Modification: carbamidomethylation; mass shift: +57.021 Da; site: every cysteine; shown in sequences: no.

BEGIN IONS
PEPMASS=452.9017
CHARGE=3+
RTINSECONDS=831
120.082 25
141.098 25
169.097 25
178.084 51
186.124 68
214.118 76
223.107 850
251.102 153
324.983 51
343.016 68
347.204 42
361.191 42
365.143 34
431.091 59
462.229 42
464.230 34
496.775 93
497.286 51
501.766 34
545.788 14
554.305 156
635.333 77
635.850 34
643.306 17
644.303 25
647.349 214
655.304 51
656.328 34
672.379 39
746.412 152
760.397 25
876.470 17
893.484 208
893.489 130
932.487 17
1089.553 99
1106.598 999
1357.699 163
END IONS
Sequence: SYNVFVGKDATR
Assignment confidence: near certain
PTMs: none; Molecular formula: C60H93N17O19; Mass error: -0.1 ppm; Explained intensity: 73%; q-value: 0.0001; Measured neutral mass: 1355.683 Da; Stretches of unproven order: G7-K8, A10-R12
Explained peaks: F immonium 120.082 | internal GK 186.124 | internal NV 214.118 | a2 223.107 | b2 251.102 | y3 347.204 | b3 365.143 | y4 462.229 | y9++ 496.775 | y11++ 635.333 | y6 647.349 | y7 746.412 | y8-NH3 876.470 | y8 893.484 | y10-NH3 1089.553 | y10 1106.598

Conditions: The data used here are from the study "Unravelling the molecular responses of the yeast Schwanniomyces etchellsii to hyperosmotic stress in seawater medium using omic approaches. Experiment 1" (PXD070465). Sample details: organism: Schwanniomyces etchellsii; strain: CECT 11406; material: yeast cells. The proteins were cleaved with trypsin. Measurements were performed with TripleTOF 6600+ as the instrument.